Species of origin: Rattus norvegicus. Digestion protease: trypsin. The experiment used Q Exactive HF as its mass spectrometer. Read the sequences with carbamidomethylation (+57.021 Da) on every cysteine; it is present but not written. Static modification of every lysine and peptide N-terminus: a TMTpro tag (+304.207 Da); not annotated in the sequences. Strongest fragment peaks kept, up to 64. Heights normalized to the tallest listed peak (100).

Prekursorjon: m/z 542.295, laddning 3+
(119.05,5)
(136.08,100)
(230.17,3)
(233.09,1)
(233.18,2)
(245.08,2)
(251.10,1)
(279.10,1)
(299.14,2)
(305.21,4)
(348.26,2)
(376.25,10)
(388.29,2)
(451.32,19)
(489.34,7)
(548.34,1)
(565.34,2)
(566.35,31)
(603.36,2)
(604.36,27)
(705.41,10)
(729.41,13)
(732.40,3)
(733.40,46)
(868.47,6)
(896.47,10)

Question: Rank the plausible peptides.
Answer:
  ALDEYYDK (prob. 99%)

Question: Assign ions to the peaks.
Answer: 136.08 imm Y, 245.08 int DE, 251.10 int YD-28, 279.10 int YD, 305.21 cleaved tag, 348.26 a1, 376.25 b1, 451.32 y1, 489.34 b2, 548.34 y2-18, 566.35 y2, 604.36 b3, 705.41 a4, 729.41 y3, 733.40 b4, 868.47 a5, 896.47 b5

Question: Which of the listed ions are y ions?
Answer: y1, y2 and y3.